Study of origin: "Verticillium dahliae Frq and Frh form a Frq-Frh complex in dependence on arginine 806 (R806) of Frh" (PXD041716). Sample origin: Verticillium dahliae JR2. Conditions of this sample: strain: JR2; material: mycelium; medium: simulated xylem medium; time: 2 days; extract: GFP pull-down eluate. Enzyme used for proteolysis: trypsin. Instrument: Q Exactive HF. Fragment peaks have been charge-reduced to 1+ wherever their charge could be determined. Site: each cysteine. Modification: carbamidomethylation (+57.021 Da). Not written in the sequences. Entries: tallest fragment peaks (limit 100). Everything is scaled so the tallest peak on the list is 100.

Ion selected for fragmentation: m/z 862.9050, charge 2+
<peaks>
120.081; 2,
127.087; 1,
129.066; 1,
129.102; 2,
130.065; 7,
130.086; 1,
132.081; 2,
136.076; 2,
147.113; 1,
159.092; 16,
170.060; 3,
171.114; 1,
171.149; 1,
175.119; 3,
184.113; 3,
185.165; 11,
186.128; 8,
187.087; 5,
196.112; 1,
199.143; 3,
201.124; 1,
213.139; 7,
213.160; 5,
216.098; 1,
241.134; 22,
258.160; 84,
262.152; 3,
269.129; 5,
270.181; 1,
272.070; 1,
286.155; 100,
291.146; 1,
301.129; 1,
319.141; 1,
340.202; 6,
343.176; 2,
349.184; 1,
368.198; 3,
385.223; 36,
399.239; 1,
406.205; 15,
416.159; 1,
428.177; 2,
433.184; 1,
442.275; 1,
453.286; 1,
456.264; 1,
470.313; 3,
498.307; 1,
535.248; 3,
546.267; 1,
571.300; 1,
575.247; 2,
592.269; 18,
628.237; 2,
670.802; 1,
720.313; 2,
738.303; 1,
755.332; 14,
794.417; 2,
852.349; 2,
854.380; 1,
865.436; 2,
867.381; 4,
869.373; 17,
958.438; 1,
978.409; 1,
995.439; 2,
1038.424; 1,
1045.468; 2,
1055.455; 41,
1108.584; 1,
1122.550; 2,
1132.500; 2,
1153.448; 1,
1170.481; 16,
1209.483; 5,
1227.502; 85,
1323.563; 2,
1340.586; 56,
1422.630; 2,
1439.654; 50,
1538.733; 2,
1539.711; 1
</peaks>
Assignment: WVVIGDWNYGEGSSR (confidence 99%)
Modified residues: none
Elemental formula: C78H109N21O24
Cleavages seen: 14 of 14
Neutral mass: 1723.795 Da
Order taken from the database: none
Fragment ions: [(136.08, "immonium Y"), (159.09, "immonium W"), (171.11, "internal IG"), (171.15, "internal VV-CO"), (175.12, "y_1+"), (185.17, "internal VI-CO"), (199.14, "internal VV"), (213.16, "internal VI"), (258.16, "a_2+"), (262.15, "y_2+"), (270.18, "internal VIG"), (286.16, "b_2+"), (301.13, "internal WN"), (349.18, "y_3+"), (385.22, "b_3+"), (406.21, "y_4+"), (416.16, "internal DWN"), (470.31, "a_4+"), (498.31, "b_4+"), (535.25, "y_5+"), (575.25, "y_6-NH3+"), (592.27, "y_6+"), (670.80, "y_12++"), (738.30, "y_7-NH3+"), (755.33, "y_7+"), (852.35, "y_8-NH3+"), (869.37, "y_8+"), (1038.42, "y_9-NH3+"), (1055.46, "y_9+"), (1153.45, "y_10-NH3+"), (1170.48, "y_10+"), (1209.48, "y_11-H2O+"), (1227.50, "y_11+"), (1323.56, "y_12-NH3+"), (1340.59, "y_12+"), (1422.63, "y_13-NH3+"), (1439.65, "y_13+"), (1538.73, "y_14+")]